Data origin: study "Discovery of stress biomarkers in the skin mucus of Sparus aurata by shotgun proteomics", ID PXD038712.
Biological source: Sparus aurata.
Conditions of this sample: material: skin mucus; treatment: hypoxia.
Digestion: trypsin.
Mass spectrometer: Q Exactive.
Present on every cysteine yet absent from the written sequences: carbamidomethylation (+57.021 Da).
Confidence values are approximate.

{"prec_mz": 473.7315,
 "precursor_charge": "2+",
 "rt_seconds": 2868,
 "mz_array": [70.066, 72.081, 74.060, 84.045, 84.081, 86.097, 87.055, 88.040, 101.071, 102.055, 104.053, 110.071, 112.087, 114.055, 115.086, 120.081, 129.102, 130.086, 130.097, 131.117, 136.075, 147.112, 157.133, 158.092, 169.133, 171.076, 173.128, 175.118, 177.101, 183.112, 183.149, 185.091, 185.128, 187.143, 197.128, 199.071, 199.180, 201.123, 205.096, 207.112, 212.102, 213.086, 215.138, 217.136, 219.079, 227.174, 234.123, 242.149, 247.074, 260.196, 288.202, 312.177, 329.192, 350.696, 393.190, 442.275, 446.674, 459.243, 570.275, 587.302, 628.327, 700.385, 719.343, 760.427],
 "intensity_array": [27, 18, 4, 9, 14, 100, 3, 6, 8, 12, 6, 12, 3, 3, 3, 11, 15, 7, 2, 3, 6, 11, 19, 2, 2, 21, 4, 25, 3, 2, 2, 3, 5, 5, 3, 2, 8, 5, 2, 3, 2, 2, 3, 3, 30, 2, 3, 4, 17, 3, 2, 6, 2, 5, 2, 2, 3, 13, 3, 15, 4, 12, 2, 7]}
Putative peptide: DMLQFHR - 0.99
Mods: none; Calculated monoisotopic mass: 945.4491 Da; Error: -0.7 ppm; Intensity explained: 52%; Cleavages seen: 5 of 6; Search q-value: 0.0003; Neutral mass: 945.448 Da
Assigned peaks: immonium L/I 86.097 | a2 219.079 | y1 175.118 | b2 247.074 | y4 587.302 | y3 459.243 | y5 700.385 | immonium H 110.071 | immonium F 120.081 | immonium Q-17 84.045 | immonium Q 101.071 | y2 312.177 | a1 88.040 | immonium M 104.053 | y5^2 350.696 | internal LQ 242.149 | y4-17 570.275 | immonium R-17 112.087 | y1-17 158.092